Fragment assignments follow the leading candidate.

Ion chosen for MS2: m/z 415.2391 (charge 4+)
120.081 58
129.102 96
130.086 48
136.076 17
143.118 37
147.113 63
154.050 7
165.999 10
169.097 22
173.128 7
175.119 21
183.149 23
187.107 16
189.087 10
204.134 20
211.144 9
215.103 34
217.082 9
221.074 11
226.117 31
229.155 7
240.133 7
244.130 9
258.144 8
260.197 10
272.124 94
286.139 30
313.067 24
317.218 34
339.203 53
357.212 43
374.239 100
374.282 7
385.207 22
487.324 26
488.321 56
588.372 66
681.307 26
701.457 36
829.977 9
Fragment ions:
* 147.113 = y1
* 260.197 = y2
* 317.218 = y3
* 374.239 = y4
* 487.324 = y5
* 588.372 = y6
* 701.457 = y7
* 215.103 = b2
* 272.124 = b3
* 385.207 = b4
* 129.102 = y1-H2O
* 130.086 = y1-NH3
* 357.212 = y4-NH3
* 187.107 = a2
* 244.130 = a3
* 189.087 = internal-SE-CO
* 217.082 = internal-SE
* 286.139 = internal-DGI
Hits:
  VDGILSEDKLTIGGIK | very high, 99%
Elemental formula: C73H128N18O25; Bond coverage: 10 of 15; Protein: Napsin-A (NAPSA, O96009); Location: 146-161; Organism: Homo sapiens; Neutral mass: 1656.927 Da; Order not fixed by the main ion series: V1-D2, L5-K9

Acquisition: Organism(s): Homo sapiens. Cleaved with trypsin. The fragments were produced by HCD.